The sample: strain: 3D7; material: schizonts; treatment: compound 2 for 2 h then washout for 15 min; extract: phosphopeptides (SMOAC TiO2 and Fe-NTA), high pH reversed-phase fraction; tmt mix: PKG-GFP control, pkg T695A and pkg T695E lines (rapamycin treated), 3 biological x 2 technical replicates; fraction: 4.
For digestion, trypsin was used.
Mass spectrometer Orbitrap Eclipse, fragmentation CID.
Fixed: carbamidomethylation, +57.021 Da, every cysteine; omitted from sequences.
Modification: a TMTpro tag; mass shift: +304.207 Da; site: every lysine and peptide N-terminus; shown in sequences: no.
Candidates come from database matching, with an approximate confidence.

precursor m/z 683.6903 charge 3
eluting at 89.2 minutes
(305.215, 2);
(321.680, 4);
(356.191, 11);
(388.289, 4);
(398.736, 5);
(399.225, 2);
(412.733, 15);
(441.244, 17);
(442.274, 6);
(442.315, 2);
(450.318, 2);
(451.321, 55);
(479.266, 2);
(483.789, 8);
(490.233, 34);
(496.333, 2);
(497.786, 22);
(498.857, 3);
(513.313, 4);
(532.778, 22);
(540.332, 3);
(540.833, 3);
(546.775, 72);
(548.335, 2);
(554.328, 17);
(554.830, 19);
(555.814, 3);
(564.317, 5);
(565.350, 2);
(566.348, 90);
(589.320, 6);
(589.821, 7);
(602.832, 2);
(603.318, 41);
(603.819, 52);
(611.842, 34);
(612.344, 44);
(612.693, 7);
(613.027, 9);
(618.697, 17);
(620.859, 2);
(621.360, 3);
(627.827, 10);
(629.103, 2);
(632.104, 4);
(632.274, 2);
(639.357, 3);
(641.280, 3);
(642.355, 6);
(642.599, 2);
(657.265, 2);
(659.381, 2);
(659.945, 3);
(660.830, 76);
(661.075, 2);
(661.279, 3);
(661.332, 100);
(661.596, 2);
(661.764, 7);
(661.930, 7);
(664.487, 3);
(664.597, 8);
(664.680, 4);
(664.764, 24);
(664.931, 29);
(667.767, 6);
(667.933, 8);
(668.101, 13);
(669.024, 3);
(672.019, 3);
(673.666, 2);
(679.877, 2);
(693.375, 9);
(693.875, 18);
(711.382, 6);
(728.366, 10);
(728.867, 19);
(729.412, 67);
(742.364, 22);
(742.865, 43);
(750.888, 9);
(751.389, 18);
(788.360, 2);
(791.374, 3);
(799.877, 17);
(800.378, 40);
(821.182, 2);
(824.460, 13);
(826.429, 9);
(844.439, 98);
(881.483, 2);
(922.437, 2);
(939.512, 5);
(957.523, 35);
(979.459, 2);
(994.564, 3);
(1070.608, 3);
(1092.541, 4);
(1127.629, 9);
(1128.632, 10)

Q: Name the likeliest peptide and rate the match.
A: HAES(+79.97)IGLLDYDK
Confidence: secure

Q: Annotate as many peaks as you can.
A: b9(2+) iso1 (661.332) | y4 (844.439) | y2 (566.348) | b9(2+) (660.830) | b7(2+) (546.775) | y3 (729.412) | y1 (451.321) | b8(2+) iso1 (603.819) | y8-NH3(2+) (612.344) | b8(2+) (603.318) | y5 (957.523) | b6(2+) (490.233) | b9-H3PO4(2+) (611.842) | b7-H3PO4(2+) (497.786) | b10(2+) (742.364) | b8-H3PO4(2+) iso1 (554.830) | b6-H3PO4(2+) (441.244) | b11(2+) (799.877) | b8-H3PO4(2+) (554.328) | b5-H3PO4(2+) (412.733) | b5-H3PO4 (824.460) | b4-H3PO4(2+) (356.191) | y7 iso1 (1128.632) | b11-H3PO4(2+) (750.888) | y7 (1127.629) | y4-H2O (826.429) | b10-H3PO4(2+) (693.375) | b3 (642.355) | b4-H3PO4 (711.382) | b1 (442.274) | y7(2+) (564.317) | y5-H2O (939.512) | b3(2+) (321.680) | b7 (1092.541) | b2 (513.313) | y6 (1070.608) | b7-H3PO4 (994.564) | b6 (979.459) | whole tag (305.215) | y5(2+) (479.266) | int(GLLD) (399.225) | b5 (922.437) | y8(2+) (620.859) | b6-H3PO4 (881.483) | y2-H2O (548.335)

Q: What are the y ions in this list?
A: y1, y2, y3, y4, y5, y6, y7 and y8.

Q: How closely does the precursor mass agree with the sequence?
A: The m/z calculates to 683.6898, so the error is +0.7 ppm.